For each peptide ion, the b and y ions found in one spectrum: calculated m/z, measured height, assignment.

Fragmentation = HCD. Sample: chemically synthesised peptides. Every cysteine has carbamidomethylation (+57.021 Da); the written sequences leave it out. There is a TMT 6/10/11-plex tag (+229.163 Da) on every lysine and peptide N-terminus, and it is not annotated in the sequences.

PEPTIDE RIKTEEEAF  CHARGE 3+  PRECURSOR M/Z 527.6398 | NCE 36
672.90	100 [b7^2+]
166.09	69 [y1]
608.38	41 [b6^2+]
708.42	29 [b8^2+]
499.36	28 [b2]
237.12	19 [y2]
543.86	14 [b5^2+]
193.64	6 [b1^2+]
386.27	4 [b1]

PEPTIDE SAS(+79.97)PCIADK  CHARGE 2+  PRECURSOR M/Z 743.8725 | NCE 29
932.51	100 [y6]
376.28	97 [y1]
562.34	25 [y3]
388.24	21 [b2]
317.20	19 [b1]
555.24	17 [b3]
491.30	16 [y2]
1111.47	9 [b8]
675.42	7 [y4]
925.41	5 [b6]
812.32	3 [b5]
835.45	3 [y5]

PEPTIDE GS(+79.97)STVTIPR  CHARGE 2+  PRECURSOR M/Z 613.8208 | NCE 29
272.17	100 [y2]
773.45	50 [y7]
486.30	41 [y4]
175.12	32 [y1]
385.26	27 [y3]
454.19	25 [b2]
585.37	18 [y5]
287.19	12 [b1]
686.42	12 [y6]
955.47	10 [b7]
741.34	8 [b5]
642.27	6 [b4]
842.39	5 [b6]

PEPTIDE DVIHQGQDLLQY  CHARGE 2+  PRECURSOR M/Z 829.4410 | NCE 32
561.79	100 [b8^2+]
618.33	40 [b9^2+]
694.41	18 [b4]
557.35	17 [b3]
674.87	15 [b10^2+]
738.90	9 [b11^2+]
504.28	8 [b7^2+]
822.47	8 [b5]
1122.57	7 [b8]
444.27	6 [b2]
440.25	5 [b6^2+]
1235.66	5 [b9]
1348.74	4 [b10]
345.20	3 [b1]
879.49	3 [b6]
310.14	2 [y2]
1007.55	2 [b7]

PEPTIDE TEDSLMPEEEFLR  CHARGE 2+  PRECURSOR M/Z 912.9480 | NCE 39
906.44	100 [b6]
575.29	93 [b3]
775.40	86 [b5]
175.12	74 [y1]
1250.61	70 [y10]
662.32	55 [b4]
919.45	47 [y7]
435.27	36 [y3]
564.31	34 [y4]
693.36	33 [y5]
331.22	23 [b1]
460.26	23 [b2]
1050.49	23 [y8]
1365.64	13 [y11]
1494.68	11 [y12]
288.20	10 [y2]
1132.54	10 [b8]
1163.58	9 [y9]
1390.62	9 [b10]
1261.58	6 [b9]
1650.78	6 [b12]

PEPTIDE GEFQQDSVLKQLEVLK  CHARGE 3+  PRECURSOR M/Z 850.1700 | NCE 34
808.03	100 [y10^2+]
376.28	69 [y1]
795.95	69 [b10^2+]
859.98	61 [b11^2+]
934.45	51 [b6]
489.36	45 [y2]
981.04	41 [b13^2+]
717.47	39 [y4]
916.52	39 [b12^2+]
658.44	37 [y7^2+]
588.43	35 [y3]
830.55	31 [y5]
1030.58	28 [b14^2+]
416.23	27 [b2]
714.98	25 [y8^2+]
958.61	21 [y6]
1087.12	20 [b15^2+]
865.55	19 [y11^2+]
563.30	17 [b3]
691.36	17 [b4]
1067.14	17 [y14^2+]
929.57	12 [y12^2+]
1021.48	10 [b7]
287.19	9 [b1]
764.52	9 [y9^2+]
819.42	9 [b5]
1120.55	8 [b8]
993.60	6 [y13^2+]
1233.63	6 [b9]

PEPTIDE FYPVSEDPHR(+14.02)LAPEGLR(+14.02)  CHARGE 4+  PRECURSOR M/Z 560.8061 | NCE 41
540.30	100 [b2]
587.35	63 [y10^2+]
377.24	42 [b1]
189.13	17 [y1]
585.34	11 [y5]
359.24	10 [y3]
752.90	10 [y13^2+]
769.46	8 [y7]
656.37	6 [y6]
538.82	5 [y9^2+]
736.42	5 [b4]
293.17	3 [y5^2+]
488.28	3 [y4]
644.86	3 [y11^2+]
470.29	2 [y8^2+]
637.35	2 [b3]
802.43	2 [y14^2+]
823.46	2 [b5]
709.38	1 [y12^2+]

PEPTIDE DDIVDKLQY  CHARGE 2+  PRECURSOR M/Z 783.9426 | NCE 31
693.41	100 [b8^2+]
787.40	85 [b5]
780.48	69 [y4]
460.22	56 [b2]
629.38	41 [b7^2+]
572.83	34 [b6^2+]
1107.66	34 [y7]
573.31	26 [b3]
895.51	20 [y5]
994.58	20 [y6]
345.20	18 [b1]
1222.69	18 [y8]
672.38	17 [b4]
182.08	4 [y1]
1144.66	4 [b6]

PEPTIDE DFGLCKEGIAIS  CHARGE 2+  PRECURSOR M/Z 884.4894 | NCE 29
775.43	100 [b10^2+]
831.97	62 [b11^2+]
739.91	56 [b9^2+]
683.37	26 [b8^2+]
654.85	21 [b7^2+]
345.20	17 [b1]
590.33	7 [b6^2+]
492.27	5 [b2]
662.37	5 [b4]
549.29	4 [b3]
1423.78	4 [y11]
822.40	3 [b5]
1106.61	3 [y8]
1276.71	3 [y10]
946.58	2 [y7]
219.13	1 [y2]

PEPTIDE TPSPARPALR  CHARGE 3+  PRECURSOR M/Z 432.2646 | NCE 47
331.22	100 [b1]
175.12	86 [y1]
456.29	70 [y4]
515.30	57 [b3]
359.24	13 [y3]
482.79	13 [y9^2+]
288.20	8 [y2]
342.22	8 [y6^2+]
390.75	6 [y7^2+]
420.25	4 [b6^2+]
434.26	4 [y8^2+]
228.65	3 [y4^2+]
468.78	3 [b7^2+]
683.39	3 [b5]
780.48	3 [y7]
504.30	2 [b8^2+]
936.55	2 [b7]
964.57	1 [y9]

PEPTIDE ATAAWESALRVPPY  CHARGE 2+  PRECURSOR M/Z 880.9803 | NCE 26
376.19	100 [y3]
693.39	68 [b11^2+]
643.86	42 [b10^2+]
859.45	40 [b6]
301.21	31 [b1]
902.51	27 [y8]
544.33	24 [b4]
741.92	24 [b12^2+]
473.29	19 [b3]
1385.77	18 [b11]
730.41	16 [b5]
1031.55	14 [y9]
402.26	13 [b2]
279.13	10 [y2]
790.44	10 [b13^2+]
1217.63	10 [y10]
475.26	8 [y4]
631.36	8 [y5]
1460.75	8 [y13]
1288.67	7 [y11]
1286.71	6 [b10]
744.44	5 [y6]
815.48	5 [y7]
946.48	5 [b7]
1130.60	5 [b9]
1359.71	5 [y12]
1017.52	4 [b8]

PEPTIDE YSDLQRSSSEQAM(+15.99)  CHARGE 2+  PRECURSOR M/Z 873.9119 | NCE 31
595.29	100 [b3]
791.39	96 [b12^2+]
755.87	65 [b11^2+]
691.84	38 [b10^2+]
393.23	33 [b1]
166.05	23 [y1]
237.09	21 [y2]
1152.53	14 [y10]
836.44	13 [b5]
708.38	10 [b4]
480.27	9 [b2]
496.77	9 [b6^2+]
540.29	7 [b7^2+]
583.80	7 [b8^2+]
365.15	6 [y3]
1354.59	5 [y12]
1382.67	5 [b10]
668.26	3 [y6]

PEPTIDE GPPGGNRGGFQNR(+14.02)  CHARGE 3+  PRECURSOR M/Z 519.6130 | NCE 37
287.19	100 [b1]
692.35	100 [y6]
189.13	57 [y1]
595.34	55 [b5]
684.85	55 [b12^2+]
635.82	53 [y12^2+]
627.83	52 [b11^2+]
538.32	49 [b4]
384.24	44 [b2]
709.38	32 [b6]
433.25	24 [b7^2+]
563.80	24 [b10^2+]
587.30	24 [y11^2+]
635.33	23 [y5]
431.24	14 [y3]
490.27	12 [b9^2+]
510.26	11 [y9^2+]
303.18	10 [y2]
424.73	10 [y7^2+]
578.30	10 [y4]
481.75	6 [y8^2+]

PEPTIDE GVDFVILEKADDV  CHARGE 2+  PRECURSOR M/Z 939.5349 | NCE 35
501.29	100 [b3]
881.00	68 [b12^2+]
823.48	48 [b11^2+]
747.42	46 [b5]
648.36	40 [b4]
860.51	38 [b6]
287.19	20 [b1]
776.44	20 [y5]
730.45	19 [b9^2+]
973.59	19 [b7]
1018.56	18 [y7]
386.26	16 [b2]
1131.65	16 [y8]
905.48	15 [y6]
1102.63	15 [b8]
1377.78	15 [y10]
765.97	11 [b10^2+]
1230.71	8 [y9]
1492.81	4 [y11]